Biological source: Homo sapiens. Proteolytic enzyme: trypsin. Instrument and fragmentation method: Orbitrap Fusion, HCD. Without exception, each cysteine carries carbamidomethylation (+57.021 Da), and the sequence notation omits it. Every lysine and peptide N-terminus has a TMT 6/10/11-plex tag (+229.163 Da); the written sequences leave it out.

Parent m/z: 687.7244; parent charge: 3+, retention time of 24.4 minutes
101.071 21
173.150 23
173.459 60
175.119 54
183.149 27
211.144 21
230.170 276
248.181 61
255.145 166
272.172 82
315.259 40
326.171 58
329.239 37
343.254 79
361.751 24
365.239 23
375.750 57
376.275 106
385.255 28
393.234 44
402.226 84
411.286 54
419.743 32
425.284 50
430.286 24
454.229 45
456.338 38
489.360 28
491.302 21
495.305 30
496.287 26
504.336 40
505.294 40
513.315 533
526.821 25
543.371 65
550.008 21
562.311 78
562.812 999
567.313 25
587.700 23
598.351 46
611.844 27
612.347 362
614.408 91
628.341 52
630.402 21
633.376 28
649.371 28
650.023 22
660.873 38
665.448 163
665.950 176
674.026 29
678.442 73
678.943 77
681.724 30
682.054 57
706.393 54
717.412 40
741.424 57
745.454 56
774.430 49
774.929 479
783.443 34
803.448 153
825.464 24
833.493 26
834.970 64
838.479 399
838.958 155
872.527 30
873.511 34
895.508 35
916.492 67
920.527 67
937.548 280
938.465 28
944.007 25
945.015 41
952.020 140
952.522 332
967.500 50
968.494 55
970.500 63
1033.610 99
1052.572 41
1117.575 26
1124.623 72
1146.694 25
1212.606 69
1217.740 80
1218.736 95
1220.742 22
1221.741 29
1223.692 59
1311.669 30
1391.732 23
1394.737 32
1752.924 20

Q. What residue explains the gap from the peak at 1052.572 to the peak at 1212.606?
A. A difference of 160.034 is observed; it matches cysteine (C) with carbamidomethylation, residue mass 160.031.

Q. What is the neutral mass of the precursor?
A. By the relation M = (m/z − 1.00728) × 3, M is 2060.151 Da.

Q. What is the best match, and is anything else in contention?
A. YKVCDVPLDQLPR (near certain)

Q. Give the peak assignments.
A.
- 101.071: imm Q
- 175.119: y1
- 183.149: int(PL-28)
- 211.144: int(PL)
- 230.170: cleaved tag
- 255.145: y2-17
- 272.172: y2
- 326.171: int(PLD)
- 365.239: a1
- 375.750: b2^2
- 385.255: y3
- 393.234: b1
- 419.743: y7^2
- 425.284: b3^2
- 454.229: int(PLDQ)
- 495.305: y4-18
- 496.287: y4-17
- 505.294: b4^2
- 513.315: y4
- 562.812: b5^2
- 567.313: int(PLDQL)
- 612.347: b6^2
- 628.341: y5
- 660.873: b7^2
- 681.724: prec-18^3
- 682.054: prec-17^3
- 717.412: b8^2
- 741.424: y6
- 774.929: b9^2
- 834.970: y12^2
- 838.479: y7
- 838.958: b10^2
- 895.508: b11^2
- 920.527: y8-17
- 937.548: y8
- 1052.572: y9
- 1124.623: b5
- 1212.606: y10
- 1223.692: b6
- 1311.669: y11
Probable co-eluting peptide: IISSIEQK [z=2] - y1 376.275, b2 456.338, y2 504.336, b3 543.371, b4 630.402, y3 633.376, y5 833.493, b6 872.527, y7 1033.610